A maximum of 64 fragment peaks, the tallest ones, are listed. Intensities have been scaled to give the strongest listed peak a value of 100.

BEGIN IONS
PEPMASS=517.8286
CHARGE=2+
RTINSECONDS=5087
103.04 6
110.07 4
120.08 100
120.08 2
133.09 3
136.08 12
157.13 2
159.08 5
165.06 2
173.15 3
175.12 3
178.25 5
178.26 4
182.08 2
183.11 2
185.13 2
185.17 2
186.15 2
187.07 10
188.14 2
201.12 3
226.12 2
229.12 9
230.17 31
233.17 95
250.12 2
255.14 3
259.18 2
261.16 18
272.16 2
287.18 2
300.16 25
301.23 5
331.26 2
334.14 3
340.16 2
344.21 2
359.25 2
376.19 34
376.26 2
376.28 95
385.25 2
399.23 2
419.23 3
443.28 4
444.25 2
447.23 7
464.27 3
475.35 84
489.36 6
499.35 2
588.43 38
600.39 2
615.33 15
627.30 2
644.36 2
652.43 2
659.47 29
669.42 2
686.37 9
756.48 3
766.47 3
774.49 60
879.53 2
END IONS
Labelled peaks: F immonium 120.08, y1 376.28, a2 233.17, y2 475.35, y5 774.49, y3 588.43, b3 376.19, cleaved tag 230.17, y4 659.47, int IDA 300.16, b2 261.16, int DA 187.07, int ID 229.12, b4 447.23, int DA-CO 159.08, a4 419.23, y5-H2O 756.48, int ID-CO 201.12, int AL-CO 157.13, y1-NH3 359.25, int AL 185.13, int DALV 399.23
First choice: FIDALVK[+229.1629]
Est. probability: 95%
Precursor mass error: +5.0 ppm
Backbone bonds with an ion: 5 of 6
Organism: Desulfitobacterium hafniense
Order not fixed by the main ion series: F1-I2

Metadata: Taxon: Desulfitobacterium hafniense DCB-2. Sample conditions: strain: DCB-2; material: cells; extract: OFF-Gel peptide fraction; fraction: 04. The proteins had been digested by trypsin. Spectra from Orbitrap Fusion Lumos, fragmentation method HCD.